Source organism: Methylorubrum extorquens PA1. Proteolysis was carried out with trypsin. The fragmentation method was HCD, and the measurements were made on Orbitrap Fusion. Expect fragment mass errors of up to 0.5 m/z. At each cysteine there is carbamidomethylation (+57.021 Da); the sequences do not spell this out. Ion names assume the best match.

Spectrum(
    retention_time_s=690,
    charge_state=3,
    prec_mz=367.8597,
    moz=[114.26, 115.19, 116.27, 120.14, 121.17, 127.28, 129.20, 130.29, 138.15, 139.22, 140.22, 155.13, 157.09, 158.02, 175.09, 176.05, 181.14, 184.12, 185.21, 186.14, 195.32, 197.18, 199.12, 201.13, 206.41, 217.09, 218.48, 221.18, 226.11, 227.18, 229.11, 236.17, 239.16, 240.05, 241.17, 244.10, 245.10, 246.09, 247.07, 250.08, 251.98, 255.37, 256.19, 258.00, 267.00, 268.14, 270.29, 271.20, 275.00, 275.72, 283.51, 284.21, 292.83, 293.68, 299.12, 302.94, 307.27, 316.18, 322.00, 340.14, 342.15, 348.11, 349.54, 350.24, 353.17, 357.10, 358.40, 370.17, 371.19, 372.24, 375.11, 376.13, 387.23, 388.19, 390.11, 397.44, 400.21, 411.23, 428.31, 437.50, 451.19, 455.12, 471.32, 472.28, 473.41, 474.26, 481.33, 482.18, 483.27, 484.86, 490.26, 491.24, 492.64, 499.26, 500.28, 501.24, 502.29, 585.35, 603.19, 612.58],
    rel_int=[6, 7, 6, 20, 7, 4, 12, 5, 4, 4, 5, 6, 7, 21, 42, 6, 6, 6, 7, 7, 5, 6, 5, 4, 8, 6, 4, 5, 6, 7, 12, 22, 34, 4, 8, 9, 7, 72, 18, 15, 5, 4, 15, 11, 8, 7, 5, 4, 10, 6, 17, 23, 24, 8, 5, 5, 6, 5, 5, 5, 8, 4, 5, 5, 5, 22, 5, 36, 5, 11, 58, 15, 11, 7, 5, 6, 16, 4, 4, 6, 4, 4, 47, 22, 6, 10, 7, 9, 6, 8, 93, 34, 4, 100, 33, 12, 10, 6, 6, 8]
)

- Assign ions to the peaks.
  175.09  y1 +R
246.09  y2 +A
375.11  y3 +E
490.26  y4 +D
256.19  b2 +VR
370.17  b3 +N
499.26  b4 +E
250.08  b4++
158.02  y1-NH3
229.11  y2-NH3
239.16  b2-NH3
342.15  a3
371.19  b3 isotope
376.13  y3 isotope
491.24  y4 isotope
500.28  b4 isotope

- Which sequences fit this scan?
  VRNELDEAR (99%)

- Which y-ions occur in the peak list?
  y1, y2, y3 and y4.

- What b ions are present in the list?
  b2, b3 and b4.

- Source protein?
  ATP synthase subunit b 1 (atpF1, A9VYW7), residues 40 to 48.